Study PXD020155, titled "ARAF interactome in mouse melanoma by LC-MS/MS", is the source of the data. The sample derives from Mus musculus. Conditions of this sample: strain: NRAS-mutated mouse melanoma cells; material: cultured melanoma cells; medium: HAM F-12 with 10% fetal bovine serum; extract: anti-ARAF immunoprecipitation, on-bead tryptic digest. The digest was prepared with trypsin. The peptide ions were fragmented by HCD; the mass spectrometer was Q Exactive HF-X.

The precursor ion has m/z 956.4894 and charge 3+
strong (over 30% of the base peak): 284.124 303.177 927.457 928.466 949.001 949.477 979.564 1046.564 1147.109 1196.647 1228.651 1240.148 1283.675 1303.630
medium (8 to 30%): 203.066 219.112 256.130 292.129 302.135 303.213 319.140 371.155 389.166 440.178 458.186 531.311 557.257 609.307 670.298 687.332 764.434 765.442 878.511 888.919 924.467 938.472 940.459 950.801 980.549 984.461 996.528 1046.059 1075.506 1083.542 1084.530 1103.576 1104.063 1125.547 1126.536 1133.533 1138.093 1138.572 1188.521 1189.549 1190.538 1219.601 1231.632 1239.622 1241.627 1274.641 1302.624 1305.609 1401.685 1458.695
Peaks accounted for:
m/z 203.066: b2+
m/z 284.124: b3-H2O+
m/z 302.135: b3+
m/z 303.213: y2+
m/z 371.155: b4-H2O+
m/z 389.166: b4+
m/z 458.186: b5-H2O+
m/z 557.257: b6-H2O+
m/z 878.511: y7+
m/z 950.801: precursor-NH3+++
m/z 979.564: y8+
m/z 996.528: y16++
m/z 1046.059: y17++
m/z 1046.564: y17++ M+1
m/z 1103.576: y18++
m/z 1138.093: y19-H2O++
m/z 1138.572: y19-NH3++
m/z 1147.109: y19++
m/z 1196.647: y20++
m/z 1231.632: y21-NH3++
m/z 1240.148: y21++
m/z 1274.641: y22-H2O++
m/z 1283.675: y22++
Putative IDs: {"DSVSSVSDVSQYRVEHLTTFVLDRK": 0.90}
Formula: C124H199N35O43
Calculated mass: 2866.4461 Da
Error: +0.1 ppm
Matched intensity: 42%
Cleavages seen: 11 of 24
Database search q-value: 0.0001
Protein: Epidermal growth factor receptor kinase substrate 8 (Eps8, Q08509)
Residues: 54-78
Order not shown by the fragments: D1-S2, S10-L17, T19-D23, R24-K25